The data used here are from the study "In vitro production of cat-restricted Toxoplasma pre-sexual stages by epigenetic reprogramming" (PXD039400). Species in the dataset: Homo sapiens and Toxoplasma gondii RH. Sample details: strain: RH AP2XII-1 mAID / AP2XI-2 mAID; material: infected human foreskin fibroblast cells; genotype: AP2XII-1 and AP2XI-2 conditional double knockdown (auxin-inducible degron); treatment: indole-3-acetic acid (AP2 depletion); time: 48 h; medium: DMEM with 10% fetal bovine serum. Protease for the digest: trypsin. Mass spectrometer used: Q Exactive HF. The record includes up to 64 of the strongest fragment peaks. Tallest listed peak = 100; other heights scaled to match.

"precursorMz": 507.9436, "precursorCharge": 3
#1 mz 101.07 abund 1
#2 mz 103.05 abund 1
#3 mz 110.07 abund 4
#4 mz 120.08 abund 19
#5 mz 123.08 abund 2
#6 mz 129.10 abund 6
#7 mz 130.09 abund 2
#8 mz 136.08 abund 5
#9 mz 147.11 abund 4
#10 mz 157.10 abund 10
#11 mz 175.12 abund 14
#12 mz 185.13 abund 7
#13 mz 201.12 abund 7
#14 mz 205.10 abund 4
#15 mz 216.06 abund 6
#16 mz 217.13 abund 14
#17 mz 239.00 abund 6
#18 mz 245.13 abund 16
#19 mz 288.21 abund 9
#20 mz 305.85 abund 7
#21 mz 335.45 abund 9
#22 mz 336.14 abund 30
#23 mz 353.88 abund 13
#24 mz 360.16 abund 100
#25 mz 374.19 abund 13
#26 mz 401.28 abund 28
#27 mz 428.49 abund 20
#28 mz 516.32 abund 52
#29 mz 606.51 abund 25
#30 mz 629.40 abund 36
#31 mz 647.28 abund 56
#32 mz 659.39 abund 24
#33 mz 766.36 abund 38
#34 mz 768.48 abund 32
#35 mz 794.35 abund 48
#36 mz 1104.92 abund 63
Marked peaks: 175.12 = y1+ +R, 401.28 = y3+ +LL, 516.32 = y4+ +D, 629.40 = y5+ +I, 647.28 = b5+, 794.35 = b6+ +F, 120.08 = imm. F
Proposed sequence: RTMEEFVIDLLR [0.99]
Formula: C67H112N18O20S | Calculated mass: 1520.8021 Da | Intensity explained: 35% | Cleavages seen: 6 of 11 | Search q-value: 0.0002 | Order not shown by the fragments: R1-E5